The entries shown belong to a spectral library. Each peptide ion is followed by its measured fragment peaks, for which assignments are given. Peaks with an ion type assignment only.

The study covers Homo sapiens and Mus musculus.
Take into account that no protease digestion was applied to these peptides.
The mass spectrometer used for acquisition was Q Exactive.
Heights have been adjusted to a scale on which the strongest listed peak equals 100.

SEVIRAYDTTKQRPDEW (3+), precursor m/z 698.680
101.07 : 2 "immonium Q"; 102.06 : 3 "immonium E"; 136.08 : 2 "immonium Y"; 159.09 : 3 "immonium W";
189.09 : 4 "a2"; 205.10 : 2 "y1"; 217.08 : 4 "b2"; 530.26 : 3 "y8²⁺";
626.65 : 3 "y15³⁺"; 656.36 : 2 "b6"; 774.90 : 3 "b13²⁺"; 813.35 : 2 "y6-NH3";
830.37 : 8 "y6"; 880.95 : 4 "b15²⁺"; 881.44 : 4 "y14-NH3²⁺"; 934.46 : 11 "b8";
936.46 : 2 "b16-H2O²⁺"; 958.47 : 4 "y7"; 1160.57 : 11 "y9"; 1760.89 : 11 "b15";
1877.95 : 8 "y15"; 1889.92 : 9 "b16"; 2094.02 : 100 "p"
Conf.: 99%

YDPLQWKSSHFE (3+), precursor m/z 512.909
101.07 : 6 "immonium Q"; 102.06 : 3 "immonium E"; 110.07 : 7 "immonium H"; 120.08 : 26 "immonium F";
136.08 : 96 "immonium Y"; 148.06 : 4 "y1"; 159.09 : 4 "immonium W"; 183.15 : 26 "internal-PL-CO";
211.14 : 15 "internal-PL"; 242.15 : 7 "internal-LQ"; 251.10 : 32 "a2"; 279.10 : 17 "b2";
295.13 : 13 "y2"; 312.13 : 3 "internal-SSH"; 326.17 : 3 "internal-DPL"; 339.20 : 17 "internal-PLQ";
432.19 : 6 "y3"; 440.22 : 3 "internal-KSSH"; 519.22 : 3 "y4"; 524.74 : 3 "y8²⁺";
606.25 : 13 "y5"; 621.30 : 4 "y10-NH3²⁺"; 734.35 : 11 "y6"; 920.43 : 23 "y7";
1030.47 : 14 "y8-H2O"; 1031.46 : 19 "y8-NH3"; 1048.47 : 9 "y8"; 1161.55 : 25 "y9";
1258.62 : 100 "y10"; 1373.65 : 7 "y11"
Conf.: 99%

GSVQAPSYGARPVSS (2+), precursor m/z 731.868
101.07 : 2 "immonium Q"; 141.10 : 2 "internal-AP-CO"; 169.10 : 2 "internal-AP"; 187.11 : 2 "internal-SV";
197.13 : 1 "internal-PV"; 200.10 : 2 "internal-QA"; 226.12 : 6 "b3-H2O"; 228.13 : 5 "internal-VQ";
244.13 : 2 "b3"; 297.15 : 3 "internal-QAP"; 315.17 : 2 "internal-SVQ"; 354.17 : 1 "b4-H2O";
372.19 : 2 "b4"; 389.20 : 1 "y4"; 415.23 : 2 "a5"; 425.22 : 4 "b5-H2O";
426.20 : 2 "b5-NH3"; 443.22 : 5 "b5"; 616.34 : 1 "y6"; 673.36 : 8 "y7";
836.42 : 5 "y8"; 923.45 : 6 "y9"; 1002.49 : 3 "y10-H2O"; 1020.51 : 100 "y10";
1074.53 : 2 "b11"; 1091.54 : 31 "y11"; 1201.59 : 4 "y12-H2O"; 1202.58 : 2 "y12-NH3";
1219.59 : 5 "y12"
Conf.: 99%

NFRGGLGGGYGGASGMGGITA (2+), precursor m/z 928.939
104.05 : 7 "immonium M"; 136.08 : 12 "immonium Y"; 191.10 : 38 "y2"; 215.14 : 10 "internal-IT";
228.13 : 6 "internal-GGL"; 234.12 : 5 "a2"; 272.16 : 5 "internal-GIT"; 329.18 : 14 "internal-GGIT";
400.22 : 5 "y5-H2O"; 418.22 : 13 "b3"; 475.24 : 6 "b4"; 532.26 : 5 "b5";
645.34 : 17 "b6"; 693.32 : 5 "y8"; 702.37 : 11 "b7"; 759.39 : 12 "b8";
816.41 : 10 "b9"; 824.87 : 6 "b19-H2O²⁺"; 951.48 : 11 "a10"; 979.47 : 31 "b10";
1036.49 : 22 "b11"; 1093.51 : 24 "b12"; 1136.55 : 12 "a13"; 1147.52 : 7 "b13-NH3";
1164.55 : 50 "b13"; 1233.56 : 9 "b14-H2O"; 1251.58 : 32 "b14"; 1290.60 : 19 "b15-H2O";
1308.61 : 41 "b15"; 1411.66 : 16 "a16"; 1421.63 : 9 "b16-H2O"; 1439.64 : 51 "b16";
1478.66 : 22 "b17-H2O"; 1496.67 : 23 "b17"; 1535.68 : 37 "b18-H2O"; 1553.69 : 100 "b18";
1638.78 : 22 "a19"; 1666.78 : 27 "b19"; 1749.80 : 9 "b20-H2O"; 1767.81 : 24 "b20"
Conf.: 99%